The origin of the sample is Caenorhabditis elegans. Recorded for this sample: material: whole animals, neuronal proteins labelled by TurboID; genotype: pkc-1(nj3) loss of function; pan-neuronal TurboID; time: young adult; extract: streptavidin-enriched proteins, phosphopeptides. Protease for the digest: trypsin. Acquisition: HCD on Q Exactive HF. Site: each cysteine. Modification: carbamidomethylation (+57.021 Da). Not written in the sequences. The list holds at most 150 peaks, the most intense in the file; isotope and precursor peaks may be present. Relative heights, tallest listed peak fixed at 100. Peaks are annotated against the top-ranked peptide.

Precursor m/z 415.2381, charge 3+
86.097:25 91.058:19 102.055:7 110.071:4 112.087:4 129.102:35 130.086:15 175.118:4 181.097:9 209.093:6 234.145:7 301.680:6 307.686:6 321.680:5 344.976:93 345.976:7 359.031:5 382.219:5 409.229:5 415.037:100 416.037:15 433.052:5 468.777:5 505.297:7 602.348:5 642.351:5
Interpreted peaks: 86.097 imm L/I, 102.055 imm E, 112.087 imm R-NH3, 129.102 y1-H2O, 130.086 y1-NH3, 234.145 y2, 301.680 y6²⁺, 321.680 b5²⁺, 409.229 parent-H2O³⁺, 505.297 y5, 602.348 y6, 642.351 b5
Possible sequences: {"RKLDEPTVASK": "90%"}
Monoisotopic mass: 1242.6932 Da; Precursor error: -0.6 ppm; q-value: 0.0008; Precursor neutral mass: 1242.692 Da; Order taken from the database: R1-E5, T7-A9, S10-K11